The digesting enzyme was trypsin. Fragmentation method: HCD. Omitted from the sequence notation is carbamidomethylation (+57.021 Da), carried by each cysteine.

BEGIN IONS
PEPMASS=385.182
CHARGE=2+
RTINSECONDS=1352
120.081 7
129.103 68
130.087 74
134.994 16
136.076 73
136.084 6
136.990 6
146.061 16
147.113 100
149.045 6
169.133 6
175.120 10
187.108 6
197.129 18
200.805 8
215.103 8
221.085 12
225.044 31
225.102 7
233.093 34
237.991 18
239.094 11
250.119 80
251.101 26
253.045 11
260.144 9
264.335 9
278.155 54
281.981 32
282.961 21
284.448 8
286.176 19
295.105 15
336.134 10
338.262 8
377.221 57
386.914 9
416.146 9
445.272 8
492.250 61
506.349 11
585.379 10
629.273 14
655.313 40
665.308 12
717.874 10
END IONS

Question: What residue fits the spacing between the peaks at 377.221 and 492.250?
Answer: The residue matching the gap of 115.029 is aspartate (D), residue mass 115.027.

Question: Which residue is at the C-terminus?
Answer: K, that is, lysine.

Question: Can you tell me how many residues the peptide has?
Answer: Residues: 6.

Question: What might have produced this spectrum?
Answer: {"NYDVMK": 0.99}

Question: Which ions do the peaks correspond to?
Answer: 147.113: y1, 278.155: y2, 377.221: y3, 492.250: y4, 655.313: y5, 129.103: y1-H2O, 130.087: y1-NH3, 260.144: y2-H2O, 250.119: a2, 187.108: int(DV-CO), 215.103: int(DV), 136.076: imm Y

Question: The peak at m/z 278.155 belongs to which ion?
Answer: m/z 278.155 is identified as y2, representing the last 2 residues (MK), charge 1+.

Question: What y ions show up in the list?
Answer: y1, y2, y3, y4 and y5.

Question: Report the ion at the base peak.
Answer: That's y1 at m/z 147.113, in other words the last residue (K), charge 1+.